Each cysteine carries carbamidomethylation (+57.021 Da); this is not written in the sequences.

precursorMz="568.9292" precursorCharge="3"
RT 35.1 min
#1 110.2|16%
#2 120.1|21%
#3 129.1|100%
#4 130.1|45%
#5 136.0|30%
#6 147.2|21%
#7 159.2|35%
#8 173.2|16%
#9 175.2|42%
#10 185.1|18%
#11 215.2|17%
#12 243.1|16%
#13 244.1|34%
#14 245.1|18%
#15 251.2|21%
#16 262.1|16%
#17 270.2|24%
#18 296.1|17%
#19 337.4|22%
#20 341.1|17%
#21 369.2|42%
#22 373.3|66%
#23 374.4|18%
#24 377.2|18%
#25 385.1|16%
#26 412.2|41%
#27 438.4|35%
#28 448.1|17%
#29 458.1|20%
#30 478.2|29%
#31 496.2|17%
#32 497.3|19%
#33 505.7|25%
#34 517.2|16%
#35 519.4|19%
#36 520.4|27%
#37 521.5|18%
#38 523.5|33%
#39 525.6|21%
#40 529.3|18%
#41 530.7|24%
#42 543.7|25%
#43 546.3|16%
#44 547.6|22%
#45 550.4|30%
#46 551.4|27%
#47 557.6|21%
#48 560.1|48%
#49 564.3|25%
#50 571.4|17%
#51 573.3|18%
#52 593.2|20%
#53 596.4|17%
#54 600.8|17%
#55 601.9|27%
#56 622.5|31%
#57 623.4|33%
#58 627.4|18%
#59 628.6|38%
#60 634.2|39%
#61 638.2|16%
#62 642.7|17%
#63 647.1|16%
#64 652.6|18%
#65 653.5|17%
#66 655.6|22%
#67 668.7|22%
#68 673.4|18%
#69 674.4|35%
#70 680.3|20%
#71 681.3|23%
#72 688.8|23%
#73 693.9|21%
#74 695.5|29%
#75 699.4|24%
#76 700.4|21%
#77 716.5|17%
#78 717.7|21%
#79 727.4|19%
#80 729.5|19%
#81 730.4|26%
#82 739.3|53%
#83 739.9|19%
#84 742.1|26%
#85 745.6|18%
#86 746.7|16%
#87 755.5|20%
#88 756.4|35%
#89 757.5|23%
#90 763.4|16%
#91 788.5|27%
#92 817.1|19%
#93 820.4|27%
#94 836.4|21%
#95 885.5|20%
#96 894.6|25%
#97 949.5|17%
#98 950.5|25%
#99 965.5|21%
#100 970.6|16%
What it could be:
1. KVPGDVCEGGWM(ox)PEK (99%)
Theoretical neutral mass: 1703.7647 Da
Intensity explained: 19%
Bond coverage: 9 of 14
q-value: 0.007
Protein match: Sortilin, putative (TGME49_290160, S8F3E1)
Residues: 829-843
Neutral mass: 1703.766 Da
Stretches of unproven order: K1-V2, P3-D5, G10-W11, P13-E14
Interpreted peaks: y1-H2O (129.1), y1 (147.2), imm(W) (159.2), y3 (373.3), y3 M+1 (374.4), b5 (497.3), y4 (520.4), b6 (596.4), y13^2+ (739.3), b7 (756.4), y6 (763.4), y7 (820.4), b8 (885.5), y8 (949.5)

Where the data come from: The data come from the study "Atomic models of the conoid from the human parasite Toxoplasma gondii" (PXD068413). The sample was prepared from Toxoplasma gondii. The digest was prepared with trypsin. Measurements were performed with Orbitrap Eclipse as the instrument. MS2 resolution: low (0.5 m/z tolerance).